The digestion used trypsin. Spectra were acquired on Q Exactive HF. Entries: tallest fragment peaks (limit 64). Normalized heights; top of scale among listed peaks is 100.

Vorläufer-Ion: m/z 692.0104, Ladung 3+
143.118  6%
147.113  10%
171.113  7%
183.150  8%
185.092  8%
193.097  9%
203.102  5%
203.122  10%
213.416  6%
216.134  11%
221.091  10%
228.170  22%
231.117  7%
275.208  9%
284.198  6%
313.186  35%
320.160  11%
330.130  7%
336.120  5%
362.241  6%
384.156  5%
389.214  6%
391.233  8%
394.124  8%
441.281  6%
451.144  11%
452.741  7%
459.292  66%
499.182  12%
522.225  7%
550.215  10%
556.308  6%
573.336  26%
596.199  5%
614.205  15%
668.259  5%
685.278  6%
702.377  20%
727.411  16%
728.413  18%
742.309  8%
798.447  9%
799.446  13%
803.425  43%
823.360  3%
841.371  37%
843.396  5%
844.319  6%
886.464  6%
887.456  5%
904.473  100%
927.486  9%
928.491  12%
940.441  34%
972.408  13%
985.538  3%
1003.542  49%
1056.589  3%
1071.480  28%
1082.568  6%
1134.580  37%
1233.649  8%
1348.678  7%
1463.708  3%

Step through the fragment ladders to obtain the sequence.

Charge 3+ and m/z 692.0104 put the neutral mass of the precursor at 2073.009 Da.

From a start of water plus a proton (19.018), the y ions read from the C-terminal end:
y1 147.113: +128.095 = K
y2 275.208: +128.095 = K
y3 362.241: +87.033 = S
y4 459.292: +97.051 = P
y5 573.336: +114.044 = N
y6 702.377: +129.041 = E
y7 803.425: +101.048 = T
y8 904.473: +101.048 = T
y9 1003.542: +99.069 = V
y10 1134.580: +131.038 = M
y11 1233.649: +99.069 = V
y12 1348.678: +115.029 = D
y13 1463.708: +115.030 = D
Remainder from the last y ion to MH+: 610.31 = a gap, left open

Here is the b series, read from the N-terminus and starting from a proton (1.007):
b2 228.170: +227.163 = a gap (could be K + V, in either order)
b3 391.233: +163.063 = Y
b 841.371: +450.138 = a gap, left open
b 940.441: +99.070 = V
b 1071.480: +131.039 = M

The complement of y 1463.708 lies 220.08 from b 391.233: a gap (could be G + Y, in either order)

These singly charged ions give only part of the sequence: (227.163 Da)Y(220.08 Da)DDVMVTTENPSKK.

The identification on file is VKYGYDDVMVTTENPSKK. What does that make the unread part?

227.163 Da is VK, whose residues add up to 227.163.
220.08 Da is GY, whose residues add up to 220.085.
Whole peptide: calculated 2073.009 Da, measured 2073.009.

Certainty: firm, 99%
Peaks accounted for:
y1 147.11
y2 275.21
y3 362.24
y4 459.29
y5 573.34
y6 702.38
y7 803.43
y8 904.47
y8 2+ 452.74
y9 1003.54
y10 1134.58
y11 1233.65
y12 1348.68
y13 1463.71
b2 228.17
b3 391.23
b7 841.37
b8 940.44
b9 1071.48
y4-H2O 441.28
y5-NH3 556.31
y8-H2O 886.46
y9-H2O 985.54
b7-H2O 823.36
int. PS 185.09
int. YG-CO 193.10
int. TT 203.10
int. VM-CO 203.12
int. SK 216.13
int. YG 221.09
int. VM 231.12
int. PSK 313.19
int. DDV 330.13
int. GYD 336.12
int. YGY 384.16
int. YDD 394.12
int. GYDD 451.14
int. YGYD 499.18